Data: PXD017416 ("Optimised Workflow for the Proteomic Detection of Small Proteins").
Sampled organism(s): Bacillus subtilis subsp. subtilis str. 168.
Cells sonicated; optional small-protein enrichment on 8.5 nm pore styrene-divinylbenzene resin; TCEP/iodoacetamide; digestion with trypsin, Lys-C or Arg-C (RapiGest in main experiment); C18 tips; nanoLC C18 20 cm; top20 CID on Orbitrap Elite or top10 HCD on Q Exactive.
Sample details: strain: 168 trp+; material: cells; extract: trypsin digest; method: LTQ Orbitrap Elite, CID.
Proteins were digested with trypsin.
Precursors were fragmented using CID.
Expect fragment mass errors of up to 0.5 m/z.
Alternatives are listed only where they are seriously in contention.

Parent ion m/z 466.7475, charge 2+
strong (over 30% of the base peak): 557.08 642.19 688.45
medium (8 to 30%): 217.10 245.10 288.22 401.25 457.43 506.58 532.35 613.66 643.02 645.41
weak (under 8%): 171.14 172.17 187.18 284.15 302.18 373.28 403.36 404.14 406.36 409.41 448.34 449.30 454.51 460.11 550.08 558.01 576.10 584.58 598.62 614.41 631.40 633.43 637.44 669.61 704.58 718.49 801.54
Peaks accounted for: 288.22 y2, 403.36 y3, 532.35 y4, 631.40 y5, 688.45 y6, 801.54 y7, 245.10 b2, 302.18 b3, 401.25 b4, 645.41 b6, 284.15 b3-H2O, 217.10 a2, 373.28 a4
Sequence: MIGVEDIR, probability 99%
Mods: none
Formula: C39H69N11O13S
Monoisotopic mass: 931.4797 Da
Matched intensity: 50%
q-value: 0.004
Source protein: Cyclic di-AMP receptor A (darA, P37538)
Location: 45-52
Species: Bacillus subtilis
Order not shown by the fragments: I7-R8